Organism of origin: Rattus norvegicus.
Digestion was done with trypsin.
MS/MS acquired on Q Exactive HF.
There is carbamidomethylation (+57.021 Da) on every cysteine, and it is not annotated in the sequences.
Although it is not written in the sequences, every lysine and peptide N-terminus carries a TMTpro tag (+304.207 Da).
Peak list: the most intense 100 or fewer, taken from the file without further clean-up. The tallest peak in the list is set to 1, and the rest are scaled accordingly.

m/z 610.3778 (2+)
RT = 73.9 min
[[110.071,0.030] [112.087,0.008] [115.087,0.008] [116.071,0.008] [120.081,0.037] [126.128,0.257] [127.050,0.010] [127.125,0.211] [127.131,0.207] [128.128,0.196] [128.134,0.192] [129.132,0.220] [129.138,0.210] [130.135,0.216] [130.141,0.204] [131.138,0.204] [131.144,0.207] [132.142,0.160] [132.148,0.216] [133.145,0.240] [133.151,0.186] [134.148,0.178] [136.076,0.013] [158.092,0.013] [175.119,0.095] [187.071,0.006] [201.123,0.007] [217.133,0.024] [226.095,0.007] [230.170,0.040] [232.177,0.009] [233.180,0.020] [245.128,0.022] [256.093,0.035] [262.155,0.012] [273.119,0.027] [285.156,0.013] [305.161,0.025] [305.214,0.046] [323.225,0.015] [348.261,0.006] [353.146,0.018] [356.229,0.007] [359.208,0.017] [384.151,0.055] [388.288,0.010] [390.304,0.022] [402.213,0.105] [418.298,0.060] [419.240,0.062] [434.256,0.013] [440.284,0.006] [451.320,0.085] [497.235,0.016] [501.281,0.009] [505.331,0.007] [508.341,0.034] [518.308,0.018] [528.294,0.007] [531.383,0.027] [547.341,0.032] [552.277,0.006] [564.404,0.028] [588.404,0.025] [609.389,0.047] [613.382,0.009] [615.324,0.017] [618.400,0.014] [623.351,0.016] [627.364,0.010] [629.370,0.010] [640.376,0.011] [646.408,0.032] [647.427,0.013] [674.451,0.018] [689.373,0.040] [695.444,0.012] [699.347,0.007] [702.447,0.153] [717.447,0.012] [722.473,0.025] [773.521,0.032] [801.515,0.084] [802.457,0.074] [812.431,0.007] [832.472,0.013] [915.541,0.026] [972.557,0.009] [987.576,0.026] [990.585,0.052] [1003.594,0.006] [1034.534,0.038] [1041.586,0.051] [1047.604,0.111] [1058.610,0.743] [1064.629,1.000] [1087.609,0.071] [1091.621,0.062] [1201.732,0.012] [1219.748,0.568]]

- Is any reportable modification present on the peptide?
  None.

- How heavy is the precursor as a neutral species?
  Multiplying (m/z − 1.00728) by 2 gives a neutral mass of 1218.741 Da.

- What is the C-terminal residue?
  It is arginine (R).

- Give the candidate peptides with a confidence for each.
  LLGNVPFR (prob. 0.99)

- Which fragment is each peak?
  112.087	immonium R-NH3
120.081	immonium F
126.128	reporter
127.125	reporter
127.131	reporter
128.128	reporter
128.134	reporter
129.132	reporter
129.138	reporter
130.135	reporter
130.141	reporter
131.138	reporter
131.144	reporter
132.142	reporter
132.148	reporter
133.145	reporter
133.151	reporter
134.148	reporter
158.092	y1-NH3
175.119	y1
305.161	y2-NH3
305.214	cleaved tag
390.304	a1
402.213	y3-NH3
418.298	b1
419.240	y3
501.281	y4-NH3
518.308	y4
531.383	b2
588.404	b3
615.324	y5-NH3
674.451	a4
689.373	y6
702.447	b4
773.521	a5
801.515	b5
802.457	y7
1219.748	prec

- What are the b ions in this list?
  b1, b2, b3, b4 and b5.

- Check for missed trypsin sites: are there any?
  Zero.

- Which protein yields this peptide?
  Protocadherin-19 (Pcdh19, A0A0G2K8I5), residues 388 to 395.